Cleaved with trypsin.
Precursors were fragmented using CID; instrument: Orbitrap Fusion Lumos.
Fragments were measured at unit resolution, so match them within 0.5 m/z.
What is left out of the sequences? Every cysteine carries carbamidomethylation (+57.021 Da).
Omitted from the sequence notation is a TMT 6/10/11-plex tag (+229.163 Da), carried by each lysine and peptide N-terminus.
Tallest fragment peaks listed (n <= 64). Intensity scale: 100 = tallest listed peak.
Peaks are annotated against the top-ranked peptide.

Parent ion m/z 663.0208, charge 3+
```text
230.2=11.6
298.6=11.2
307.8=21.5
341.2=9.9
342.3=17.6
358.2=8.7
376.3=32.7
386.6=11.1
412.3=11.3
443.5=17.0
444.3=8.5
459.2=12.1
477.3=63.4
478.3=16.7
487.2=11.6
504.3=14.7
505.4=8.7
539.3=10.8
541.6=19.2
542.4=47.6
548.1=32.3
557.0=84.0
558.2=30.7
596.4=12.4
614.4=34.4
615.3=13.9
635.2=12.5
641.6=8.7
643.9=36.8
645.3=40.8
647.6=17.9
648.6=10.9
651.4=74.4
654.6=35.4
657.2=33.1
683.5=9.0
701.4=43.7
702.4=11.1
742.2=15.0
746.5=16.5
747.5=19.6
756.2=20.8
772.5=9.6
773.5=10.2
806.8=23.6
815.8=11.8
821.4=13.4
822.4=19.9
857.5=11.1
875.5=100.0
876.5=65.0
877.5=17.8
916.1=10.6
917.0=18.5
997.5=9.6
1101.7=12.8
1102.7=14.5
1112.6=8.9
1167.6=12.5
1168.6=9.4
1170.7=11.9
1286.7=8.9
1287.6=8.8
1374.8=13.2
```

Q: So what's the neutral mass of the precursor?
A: By the relation M = (m/z − 1.00728) × 3, M is 1986.041 Da.

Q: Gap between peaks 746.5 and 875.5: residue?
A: A residue mass of 129.0, that of glutamate (E), matches the observed gap of 129.0.

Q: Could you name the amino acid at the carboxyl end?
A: Lysine, K.

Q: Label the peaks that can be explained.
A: 376.3 = y1; 477.3 = y2; 614.4 = y3; 307.8 = y3^2+; 701.4 = y4; 772.5 = y5; 1112.6 = y8; 557.0 = y8^2+; 815.8 = y13^2+; 358.2 = b1; 459.2 = b2; 645.3 = b4; 746.5 = b5; 875.5 = b6; 1101.7 = b8; 1286.7 = b10; 643.9 = b10^2+; 596.4 = y3-18; 997.5 = y7-18; 857.5 = b6-18; 542.4 = b8-18^2+; 756.2 = b12^2+ or y12-18^2+; 657.2 = prec-18^3+; 478.3 = y2 M+1; 615.3 = y3 M+1; 702.4 = y4 M+1; 876.5 = b6 M+1; 1287.6 = b10 M+1

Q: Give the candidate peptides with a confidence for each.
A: QTVSTEPENASHTK
Reliability: firm